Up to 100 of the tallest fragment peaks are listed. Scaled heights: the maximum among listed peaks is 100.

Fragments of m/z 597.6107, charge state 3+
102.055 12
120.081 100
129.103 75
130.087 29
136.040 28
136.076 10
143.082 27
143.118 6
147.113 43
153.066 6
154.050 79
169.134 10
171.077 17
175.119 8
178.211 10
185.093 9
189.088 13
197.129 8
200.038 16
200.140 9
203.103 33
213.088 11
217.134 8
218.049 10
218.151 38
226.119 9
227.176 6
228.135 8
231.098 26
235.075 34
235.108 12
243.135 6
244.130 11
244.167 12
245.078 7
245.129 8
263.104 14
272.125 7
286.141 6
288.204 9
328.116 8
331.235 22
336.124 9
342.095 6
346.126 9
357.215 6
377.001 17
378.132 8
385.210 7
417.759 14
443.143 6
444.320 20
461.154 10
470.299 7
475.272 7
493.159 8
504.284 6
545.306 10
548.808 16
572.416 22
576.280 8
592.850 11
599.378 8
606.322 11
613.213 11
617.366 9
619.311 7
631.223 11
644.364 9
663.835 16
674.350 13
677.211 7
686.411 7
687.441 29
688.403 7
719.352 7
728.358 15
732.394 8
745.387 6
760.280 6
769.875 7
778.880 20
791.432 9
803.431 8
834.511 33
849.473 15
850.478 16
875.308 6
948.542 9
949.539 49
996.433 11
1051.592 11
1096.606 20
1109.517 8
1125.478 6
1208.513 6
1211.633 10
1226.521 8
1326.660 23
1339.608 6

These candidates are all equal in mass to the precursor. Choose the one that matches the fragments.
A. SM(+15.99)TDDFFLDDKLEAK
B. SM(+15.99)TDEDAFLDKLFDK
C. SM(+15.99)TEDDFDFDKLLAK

Option C: SM(+15.99)TEDDFDFDKLLAK. A count of matched b and y ions gives 6 for A, 9 for B and 20 for C.

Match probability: 0.99
Ions assigned: 147.113 -> y1 | 218.151 -> y2 | 331.235 -> y3 | 444.320 -> y4 | 572.416 -> y5 | 687.441 -> y6 | 834.511 -> y7 | 417.759 -> y7^2 | 949.539 -> y8 | 475.272 -> y8^2 | 1096.606 -> y9 | 548.808 -> y9^2 | 1211.633 -> y10 | 606.322 -> y10^2 | 1326.660 -> y11 | 663.835 -> y11^2 | 728.358 -> y12^2 | 778.880 -> y13^2 | 235.075 -> b2 | 336.124 -> b3 | 129.103 -> y1-H2O | 130.087 -> y1-NH3 | 200.140 -> y2-H2O | 719.352 -> y12-H2O^2 | 769.875 -> y13-H2O^2 | 171.077 -> b2-CH4SO | 272.125 -> b3-CH4SO | 631.223 -> b6-CH4SO | 677.211 -> b6-H2O | 576.280 -> prec-CH4SO^3 | 203.103 -> int TE-CO | 213.088 -> int TE-H2O | 227.176 -> int LL | 231.098 -> int TE | 235.108 -> int DF-CO | 244.130 -> int DK | 245.078 -> int ED | 263.104 -> int DF | 328.116 -> int TED-H2O | 346.126 -> int TED | 357.215 -> int DKL | 378.132 -> int M(+15.99)TE | 461.154 -> int TEDD | 470.299 -> int DKLL | 493.159 -> int M(+15.99)TED | 504.284 -> int FDKL | 102.055 -> imm E | 120.081 -> imm F